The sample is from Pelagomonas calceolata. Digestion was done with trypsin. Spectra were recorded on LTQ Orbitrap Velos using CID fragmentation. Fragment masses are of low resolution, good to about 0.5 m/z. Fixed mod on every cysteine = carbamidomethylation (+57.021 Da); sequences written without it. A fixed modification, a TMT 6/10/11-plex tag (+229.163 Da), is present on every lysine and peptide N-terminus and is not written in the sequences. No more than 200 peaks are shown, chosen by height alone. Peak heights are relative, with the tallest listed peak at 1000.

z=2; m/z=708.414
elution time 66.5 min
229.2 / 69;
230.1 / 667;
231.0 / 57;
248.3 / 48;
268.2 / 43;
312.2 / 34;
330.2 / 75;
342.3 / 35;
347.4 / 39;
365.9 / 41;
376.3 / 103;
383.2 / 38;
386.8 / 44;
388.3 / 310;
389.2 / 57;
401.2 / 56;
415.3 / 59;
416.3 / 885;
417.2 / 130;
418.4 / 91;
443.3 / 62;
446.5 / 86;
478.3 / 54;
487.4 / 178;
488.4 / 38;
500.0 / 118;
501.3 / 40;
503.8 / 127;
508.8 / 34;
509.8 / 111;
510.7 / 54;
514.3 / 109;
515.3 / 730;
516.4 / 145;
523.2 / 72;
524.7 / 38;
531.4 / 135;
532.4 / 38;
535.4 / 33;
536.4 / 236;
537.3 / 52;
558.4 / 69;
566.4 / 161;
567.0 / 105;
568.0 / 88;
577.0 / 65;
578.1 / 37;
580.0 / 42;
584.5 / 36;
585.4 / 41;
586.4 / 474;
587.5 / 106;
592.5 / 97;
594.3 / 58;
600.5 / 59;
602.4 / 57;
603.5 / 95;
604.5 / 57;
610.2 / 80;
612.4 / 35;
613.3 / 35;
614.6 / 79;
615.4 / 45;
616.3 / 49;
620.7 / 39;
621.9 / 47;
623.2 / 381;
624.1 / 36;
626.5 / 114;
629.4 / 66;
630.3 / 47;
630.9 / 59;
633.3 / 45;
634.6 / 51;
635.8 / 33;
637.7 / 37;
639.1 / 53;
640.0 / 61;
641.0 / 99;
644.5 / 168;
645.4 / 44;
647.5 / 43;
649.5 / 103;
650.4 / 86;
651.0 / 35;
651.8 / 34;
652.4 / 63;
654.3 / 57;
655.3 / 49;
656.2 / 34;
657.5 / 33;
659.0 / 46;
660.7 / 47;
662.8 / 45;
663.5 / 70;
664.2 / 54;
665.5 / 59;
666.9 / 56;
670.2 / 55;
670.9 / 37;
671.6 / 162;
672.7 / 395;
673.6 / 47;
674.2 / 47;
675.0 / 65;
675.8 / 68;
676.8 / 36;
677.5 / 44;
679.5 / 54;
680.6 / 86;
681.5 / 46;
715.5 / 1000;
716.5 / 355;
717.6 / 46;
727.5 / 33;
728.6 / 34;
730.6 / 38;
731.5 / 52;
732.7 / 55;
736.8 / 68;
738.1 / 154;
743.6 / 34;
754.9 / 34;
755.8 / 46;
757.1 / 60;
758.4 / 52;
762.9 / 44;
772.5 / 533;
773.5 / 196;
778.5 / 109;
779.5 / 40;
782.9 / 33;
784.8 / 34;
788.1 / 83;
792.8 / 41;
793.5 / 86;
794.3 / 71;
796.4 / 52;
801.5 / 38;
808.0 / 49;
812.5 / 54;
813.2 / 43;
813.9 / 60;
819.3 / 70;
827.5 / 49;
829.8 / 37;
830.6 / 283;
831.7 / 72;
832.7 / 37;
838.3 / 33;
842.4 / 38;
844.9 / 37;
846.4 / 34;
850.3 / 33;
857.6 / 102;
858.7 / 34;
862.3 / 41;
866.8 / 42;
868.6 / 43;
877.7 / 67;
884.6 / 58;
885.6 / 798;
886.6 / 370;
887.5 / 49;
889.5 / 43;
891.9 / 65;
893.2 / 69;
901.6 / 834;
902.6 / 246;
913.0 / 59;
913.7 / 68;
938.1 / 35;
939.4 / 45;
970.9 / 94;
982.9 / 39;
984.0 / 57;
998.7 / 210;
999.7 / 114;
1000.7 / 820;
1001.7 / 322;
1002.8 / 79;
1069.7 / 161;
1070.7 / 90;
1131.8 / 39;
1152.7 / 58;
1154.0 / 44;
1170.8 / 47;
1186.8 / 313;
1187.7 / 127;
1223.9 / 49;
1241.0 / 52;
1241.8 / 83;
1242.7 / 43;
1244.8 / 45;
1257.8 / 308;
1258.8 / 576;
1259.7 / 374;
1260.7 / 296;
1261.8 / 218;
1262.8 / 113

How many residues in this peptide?
The peptide has 11 residues.

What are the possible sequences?
WVADAIIATAR (prob. 0.99)

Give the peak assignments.
y5 = 531.4, y6 = 644.5, y7 = 715.5, y8 = 830.6, y9 = 901.6, y10 = 1000.7, b1 = 416.3, b2 = 515.3, b3 = 586.4, b5 = 772.5, b6 = 885.6, b7 = 998.7, b8 = 1069.7, b10 = 1241.8, y2-NH3 = 229.2, y6-H2O = 626.5, y8-H2O = 812.5, y9-NH3 = 884.6, b9-H2O = 1152.7, a1 = 388.3, a2 = 487.4, a3 = 558.4, a6 = 857.6, b1+i = 417.2, b2+i = 516.4, y5+i = 532.4, b3+i = 587.5, y6+i = 645.4, y7+i = 716.5, b5+i = 773.5, y8+i = 831.7, b6+i = 886.6, y9+i = 902.6, b7+i = 999.7, y10+i = 1001.7, b8+i = 1070.7, b10+i = 1242.7

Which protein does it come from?
Protein translocase subunit SecA (PECAL_4P19770, A0A8J2SLL5), residues 792 to 802.

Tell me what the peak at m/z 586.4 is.
That peak, m/z 586.4, is b3: the first 3 residues (WVA), charge 1+.